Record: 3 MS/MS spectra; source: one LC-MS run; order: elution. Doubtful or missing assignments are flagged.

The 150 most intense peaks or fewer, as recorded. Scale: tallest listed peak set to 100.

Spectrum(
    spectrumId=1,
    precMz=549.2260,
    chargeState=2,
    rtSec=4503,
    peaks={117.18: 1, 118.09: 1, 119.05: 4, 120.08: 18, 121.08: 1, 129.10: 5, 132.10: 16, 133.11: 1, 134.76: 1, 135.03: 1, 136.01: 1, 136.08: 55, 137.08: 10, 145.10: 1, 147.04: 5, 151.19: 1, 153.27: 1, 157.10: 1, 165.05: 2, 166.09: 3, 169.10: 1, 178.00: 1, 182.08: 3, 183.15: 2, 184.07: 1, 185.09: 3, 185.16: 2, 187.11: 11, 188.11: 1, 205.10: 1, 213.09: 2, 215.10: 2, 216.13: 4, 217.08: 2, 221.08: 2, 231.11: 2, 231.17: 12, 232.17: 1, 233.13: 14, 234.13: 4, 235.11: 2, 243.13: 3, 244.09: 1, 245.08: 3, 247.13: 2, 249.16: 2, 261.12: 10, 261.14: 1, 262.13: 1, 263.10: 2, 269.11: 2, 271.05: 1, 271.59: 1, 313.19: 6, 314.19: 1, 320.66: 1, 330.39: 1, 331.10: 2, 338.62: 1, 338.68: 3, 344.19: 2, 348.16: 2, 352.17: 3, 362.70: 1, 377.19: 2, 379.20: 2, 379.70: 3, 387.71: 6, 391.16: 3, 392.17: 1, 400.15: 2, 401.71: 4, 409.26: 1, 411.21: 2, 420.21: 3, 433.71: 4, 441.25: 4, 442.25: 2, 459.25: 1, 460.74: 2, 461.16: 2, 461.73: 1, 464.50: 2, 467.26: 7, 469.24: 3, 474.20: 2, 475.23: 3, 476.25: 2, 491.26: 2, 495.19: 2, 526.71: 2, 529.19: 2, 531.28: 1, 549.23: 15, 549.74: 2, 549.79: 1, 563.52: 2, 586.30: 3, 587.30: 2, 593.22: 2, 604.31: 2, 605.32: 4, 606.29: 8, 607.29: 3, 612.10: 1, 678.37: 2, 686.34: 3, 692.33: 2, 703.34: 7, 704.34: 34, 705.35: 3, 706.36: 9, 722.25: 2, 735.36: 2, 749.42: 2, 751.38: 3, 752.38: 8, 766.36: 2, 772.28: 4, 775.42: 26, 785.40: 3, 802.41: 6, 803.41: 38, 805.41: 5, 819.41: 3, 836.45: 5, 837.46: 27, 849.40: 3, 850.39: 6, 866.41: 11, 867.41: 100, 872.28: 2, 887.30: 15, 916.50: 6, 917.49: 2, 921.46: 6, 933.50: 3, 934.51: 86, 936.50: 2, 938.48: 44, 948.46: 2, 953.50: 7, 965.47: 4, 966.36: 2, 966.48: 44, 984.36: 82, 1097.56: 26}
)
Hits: unidentified
Some peaks fit a peptide that may have been co-isolated: YPSKQFDVL (2+), giving 132.10 [y1] | 231.17 [y2] | 261.12 [b2] | 348.16 [b3] | 476.25 [b4] | 604.31 [b5] | 749.42 [y6] | 751.38 [b6] | 836.45 [y7] | 866.41 [b7] | 933.50 [y8] | 965.47 [b8]

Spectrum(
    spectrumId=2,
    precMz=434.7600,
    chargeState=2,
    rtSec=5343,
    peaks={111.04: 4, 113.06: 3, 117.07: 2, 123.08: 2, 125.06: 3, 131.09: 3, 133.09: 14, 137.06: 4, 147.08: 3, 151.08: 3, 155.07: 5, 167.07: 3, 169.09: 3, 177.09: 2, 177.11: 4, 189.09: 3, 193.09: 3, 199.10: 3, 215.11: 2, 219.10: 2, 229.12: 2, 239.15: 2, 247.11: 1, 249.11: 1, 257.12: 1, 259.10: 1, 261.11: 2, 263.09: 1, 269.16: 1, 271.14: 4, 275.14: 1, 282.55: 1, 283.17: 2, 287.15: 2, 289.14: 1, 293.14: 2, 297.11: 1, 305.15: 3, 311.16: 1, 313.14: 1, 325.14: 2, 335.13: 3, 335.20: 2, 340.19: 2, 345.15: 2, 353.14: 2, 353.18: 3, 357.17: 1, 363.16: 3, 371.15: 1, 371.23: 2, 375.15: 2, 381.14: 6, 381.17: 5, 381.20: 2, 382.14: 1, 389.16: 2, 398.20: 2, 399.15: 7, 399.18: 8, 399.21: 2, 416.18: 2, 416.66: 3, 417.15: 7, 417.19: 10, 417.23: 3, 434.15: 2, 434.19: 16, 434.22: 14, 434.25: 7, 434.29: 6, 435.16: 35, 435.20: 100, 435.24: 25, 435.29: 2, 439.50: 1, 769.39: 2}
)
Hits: no confident match

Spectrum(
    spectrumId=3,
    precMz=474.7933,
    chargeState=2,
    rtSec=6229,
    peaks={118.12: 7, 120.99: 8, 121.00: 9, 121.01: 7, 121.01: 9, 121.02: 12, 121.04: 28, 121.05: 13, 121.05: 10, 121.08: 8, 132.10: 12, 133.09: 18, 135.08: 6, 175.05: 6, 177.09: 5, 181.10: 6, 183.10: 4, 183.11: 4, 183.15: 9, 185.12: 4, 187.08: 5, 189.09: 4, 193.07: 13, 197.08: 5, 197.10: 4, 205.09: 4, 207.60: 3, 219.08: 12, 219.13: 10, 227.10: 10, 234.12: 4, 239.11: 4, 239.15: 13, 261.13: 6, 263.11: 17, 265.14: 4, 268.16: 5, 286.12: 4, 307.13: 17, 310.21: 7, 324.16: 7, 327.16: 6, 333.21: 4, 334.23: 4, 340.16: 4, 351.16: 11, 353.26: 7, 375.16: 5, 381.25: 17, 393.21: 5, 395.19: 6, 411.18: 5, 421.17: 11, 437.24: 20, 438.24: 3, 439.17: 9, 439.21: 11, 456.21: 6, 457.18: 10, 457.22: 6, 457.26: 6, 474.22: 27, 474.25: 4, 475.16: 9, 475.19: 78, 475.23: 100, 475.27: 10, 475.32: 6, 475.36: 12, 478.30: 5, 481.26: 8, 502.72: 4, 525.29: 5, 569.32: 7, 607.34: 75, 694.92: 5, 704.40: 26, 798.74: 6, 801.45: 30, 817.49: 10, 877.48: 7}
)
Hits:
1) APVLPEPIL - 0.80
2) other - 0.20
Peak annotations: 132.10 [y1] | 268.16 [b3] | 381.25 [b4] | 478.30 [b5] | 607.34 [b6] | 704.40 [b7] | 817.49 [b8] | 353.26 [a4] | 310.21 [int. PVL] | 324.16 [int. PEP] | 437.24 [int. LPEP] | 438.24 [int. LPEP isotope]

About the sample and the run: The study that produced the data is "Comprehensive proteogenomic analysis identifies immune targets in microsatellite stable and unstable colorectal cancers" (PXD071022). The sample was obtained from Homo sapiens. Experimental condition: material: primary tumor tissue (rectum); clinical group: rectum adenocarcinoma; extract: HLA class I peptides (W6/32 immunoprecipitation). Protease treatment was omitted before the peptides were measured. Instrument for these spectra: Orbitrap Ascend.